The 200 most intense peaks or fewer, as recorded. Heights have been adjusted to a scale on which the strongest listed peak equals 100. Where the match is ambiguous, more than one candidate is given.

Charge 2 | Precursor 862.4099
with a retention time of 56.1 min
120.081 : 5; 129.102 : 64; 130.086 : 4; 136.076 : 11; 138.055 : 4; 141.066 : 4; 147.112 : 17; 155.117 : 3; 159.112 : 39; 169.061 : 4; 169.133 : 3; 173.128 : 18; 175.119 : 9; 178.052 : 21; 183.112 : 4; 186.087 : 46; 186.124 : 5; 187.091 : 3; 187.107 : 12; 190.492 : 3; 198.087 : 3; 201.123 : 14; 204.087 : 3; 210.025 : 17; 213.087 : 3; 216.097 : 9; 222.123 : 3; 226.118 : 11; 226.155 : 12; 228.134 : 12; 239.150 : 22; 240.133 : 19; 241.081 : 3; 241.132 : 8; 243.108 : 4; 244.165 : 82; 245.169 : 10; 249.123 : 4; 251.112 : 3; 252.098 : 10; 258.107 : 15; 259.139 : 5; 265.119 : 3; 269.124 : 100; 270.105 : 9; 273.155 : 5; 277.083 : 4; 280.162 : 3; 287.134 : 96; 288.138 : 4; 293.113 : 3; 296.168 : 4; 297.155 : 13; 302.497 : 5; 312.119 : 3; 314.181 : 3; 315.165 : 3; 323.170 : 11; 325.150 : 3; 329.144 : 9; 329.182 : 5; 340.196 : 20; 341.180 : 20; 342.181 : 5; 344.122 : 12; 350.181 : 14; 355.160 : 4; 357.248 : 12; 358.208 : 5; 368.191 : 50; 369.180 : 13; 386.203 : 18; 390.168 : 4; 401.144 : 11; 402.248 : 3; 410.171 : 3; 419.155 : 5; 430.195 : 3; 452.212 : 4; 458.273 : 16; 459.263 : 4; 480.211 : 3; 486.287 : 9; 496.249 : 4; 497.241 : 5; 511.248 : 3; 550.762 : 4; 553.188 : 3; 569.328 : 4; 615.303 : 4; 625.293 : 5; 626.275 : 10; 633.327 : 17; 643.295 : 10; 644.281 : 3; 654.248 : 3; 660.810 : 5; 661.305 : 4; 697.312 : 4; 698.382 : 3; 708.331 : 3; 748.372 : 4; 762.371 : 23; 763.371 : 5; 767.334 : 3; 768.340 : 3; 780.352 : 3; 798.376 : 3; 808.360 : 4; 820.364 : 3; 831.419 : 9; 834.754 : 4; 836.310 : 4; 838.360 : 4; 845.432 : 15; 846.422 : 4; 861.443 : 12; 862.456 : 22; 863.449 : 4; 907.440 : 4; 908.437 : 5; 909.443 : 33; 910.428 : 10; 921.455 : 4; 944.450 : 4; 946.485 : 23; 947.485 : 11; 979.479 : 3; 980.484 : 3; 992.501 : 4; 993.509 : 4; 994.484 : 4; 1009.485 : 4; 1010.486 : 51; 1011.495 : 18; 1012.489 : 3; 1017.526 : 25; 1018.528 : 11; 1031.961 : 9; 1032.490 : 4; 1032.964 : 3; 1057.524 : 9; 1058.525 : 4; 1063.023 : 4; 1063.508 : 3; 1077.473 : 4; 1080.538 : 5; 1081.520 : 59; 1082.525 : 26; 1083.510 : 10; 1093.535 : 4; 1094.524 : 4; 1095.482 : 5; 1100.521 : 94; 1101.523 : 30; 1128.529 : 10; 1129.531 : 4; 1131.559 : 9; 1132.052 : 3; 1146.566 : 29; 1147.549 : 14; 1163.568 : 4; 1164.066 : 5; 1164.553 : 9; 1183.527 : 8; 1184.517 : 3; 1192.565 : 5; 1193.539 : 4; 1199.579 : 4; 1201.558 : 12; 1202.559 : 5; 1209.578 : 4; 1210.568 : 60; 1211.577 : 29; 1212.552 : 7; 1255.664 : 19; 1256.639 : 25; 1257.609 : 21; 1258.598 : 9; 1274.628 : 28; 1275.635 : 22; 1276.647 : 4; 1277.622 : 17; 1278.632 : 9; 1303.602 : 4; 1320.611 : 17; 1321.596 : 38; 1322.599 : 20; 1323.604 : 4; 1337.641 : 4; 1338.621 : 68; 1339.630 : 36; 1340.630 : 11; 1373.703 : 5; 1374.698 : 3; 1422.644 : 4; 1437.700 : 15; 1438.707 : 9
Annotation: {"147.112": "y1 +K", "244.165": "y2 +P", "357.248": "y3 +L", "486.287": "y4 +E", "633.327": "y5 +M[Oxidation]", "762.371": "y6 +Q[Deamidated]", "909.443": "y7 +F", "1010.486": "y8 +T", "1081.520": "y9 +A", "1210.568": "y10 +E", "1338.621": "y11 +Q", "1437.700": "y12 +V", "186.087": "b2 +AN", "287.134": "b3 +T", "386.203": "b4 +V", "643.295": "b6 +QE", "129.102": "y1-H2O", "130.086": "y1-NH3", "226.155": "y2-H2O", "569.328": "y5-CH4SO", "946.485": "y8-CH4SO", "1017.526": "y9-CH4SO", "1063.508": "y9-H2O", "1146.566": "y10-CH4SO", "1192.565": "y10-H2O", "1193.539": "y10-NH3", "1274.628": "y11-CH4SO", "1320.611": "y11-H2O", "1321.596": "y11-NH3", "660.810": "y11-H2O^2+", "169.061": "b2-NH3", "269.124": "b3-H2O", "270.105": "b3-NH3", "368.191": "b4-H2O", "369.180": "b4-NH3", "496.249": "b5-H2O", "497.241": "b5-NH3", "625.293": "b6-H2O", "626.275": "b6-NH3", "697.312": "b7-NH3", "944.450": "b9-H2O", "259.139": "a3", "358.208": "a4", "173.128": "int TV-CO", "183.112": "int TV-H2O", "198.087": "int NT-H2O", "201.123": "int TV", "216.097": "int NT", "228.134": "int VQ", "249.123": "int TF", "258.107": "int QE", "277.083": "int Q[Deamidated]M[Oxidation]", "297.155": "int NTV-H2O", "315.165": "int NTV", "329.144": "int QEA", "329.182": "int TVQ", "390.168": "int M[Oxidation]EL", "430.195": "int QEAT", "120.081": "immonium F", "187.091": "b2 M+1", "245.169": "y2 M+1", "288.138": "b3 M+1", "763.371": "y6 M+1", "947.485": "y8-CH4SO M+1", "1011.495": "y8 M+1", "1018.528": "y9-CH4SO M+1", "1082.525": "y9 M+1", "1211.577": "y10 M+1", "1275.635": "y11-CH4SO M+1", "1276.647": "y11-CH4SO M+2", "1322.599": "y11-NH3 M+1", "1323.604": "y11-NH3 M+2", "1339.630": "y11 M+1", "1340.630": "y11 M+2", "1438.707": "y12 M+1"}
Candidate: ANTVQEATFQ[Deamidated]M[Oxidation]ELPK
Confidence: very strong, 99%
PTMs: deamidation on Q10 and oxidation on M11 | Elemental formula: C74H118N18O27S | Theoretical neutral mass: 1722.8135 Da | Precursor error: -4.8 ppm | Backbone bonds with an ion: 13 of 14 | Measured neutral mass: 1722.805 Da

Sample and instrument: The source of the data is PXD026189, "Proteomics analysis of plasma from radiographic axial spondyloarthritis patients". The sample was prepared from Homo sapiens. The sample: material: depleted plasma; treatment: adalimumab; clinical group: axial spondyloarthritis, non-responder. enzyme=trypsin. For these measurements the instrument was Q Exactive HF.